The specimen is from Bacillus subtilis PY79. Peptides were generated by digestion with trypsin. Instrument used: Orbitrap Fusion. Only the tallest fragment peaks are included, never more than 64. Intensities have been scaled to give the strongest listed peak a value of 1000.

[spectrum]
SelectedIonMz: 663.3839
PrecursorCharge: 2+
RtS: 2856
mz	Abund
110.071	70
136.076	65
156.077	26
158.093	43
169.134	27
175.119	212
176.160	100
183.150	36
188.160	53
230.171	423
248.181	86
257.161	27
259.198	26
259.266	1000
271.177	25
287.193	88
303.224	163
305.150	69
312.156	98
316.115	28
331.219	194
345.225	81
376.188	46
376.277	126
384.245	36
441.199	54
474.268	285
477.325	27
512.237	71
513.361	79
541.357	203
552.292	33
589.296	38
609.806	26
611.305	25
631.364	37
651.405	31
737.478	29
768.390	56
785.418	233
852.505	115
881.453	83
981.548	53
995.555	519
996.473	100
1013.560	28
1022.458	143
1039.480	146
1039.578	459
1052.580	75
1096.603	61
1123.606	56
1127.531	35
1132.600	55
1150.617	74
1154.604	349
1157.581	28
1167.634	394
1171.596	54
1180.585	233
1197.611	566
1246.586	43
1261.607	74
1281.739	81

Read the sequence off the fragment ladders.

From precursor m/z 663.3839 and charge 2+, the neutral mass comes to 1324.753 Da.

y series, C-terminal end first, starting from the mass of water plus a proton (19.018):
y1 175.119: +156.101 = R
y3 345.225: +170.106 = maybe A + V, or G + L/I; order not shown
y4 474.268: +129.043 = E
y5 589.296: +115.028 = D
y7 785.418: +196.122 = maybe P + V; order not shown
y9 995.555: +210.137 = maybe L/I + P; order not shown
Difference between MH+ and the last y ion: 330.21 = T with the terminal +229.16

Stepping through the b ions from the N-terminus, beginning from a proton (1.007):
b1 331.219: +330.212 = T with the terminal +229.16
b3 541.357: +210.138 = maybe L/I + P; order not shown
b5 737.478: +196.121 = maybe P + V; order not shown
b6 852.505: +115.027 = D
b7 981.548: +129.043 = E
b8 1052.580: +71.032 = A
The gap from the last b ion to the whole peptide (MH+, less water) is 255.17, which corresponds to maybe R + V; order not shown

From b 1052.580, y 175.119 and the neutral mass: 99.07 = V

So far the sequence reads [TMT6plex]-T[210.138][196.121]DEAVR, with masses in place of the unread parts.

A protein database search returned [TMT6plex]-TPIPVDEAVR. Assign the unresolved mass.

Gap 210.138 -> PI (210.137)
Gap 196.121 -> PV (196.121)
The peptide's calculated mass is 1324.755 Da.

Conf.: almost certain, 99%
Fragment matches: 158.093 is y1-17 | 175.119 is y1 | 230.171 is cleaved tag | 257.161 is y2-17 | 303.224 is a1 | 312.156 is int(PVD) | 316.115 is int(DEA) | 331.219 is b1 | 345.225 is y3 | 441.199 is int(PVDE) | 474.268 is y4 | 512.237 is int(PVDEA) | 513.361 is a3 | 541.357 is b3 | 589.296 is y5 | 611.305 is int(PVDEAV) | 737.478 is b5 | 768.390 is y7-17 | 785.418 is y7 | 852.505 is b6 | 981.548 is b7 | 995.555 is y9 | 1052.580 is b8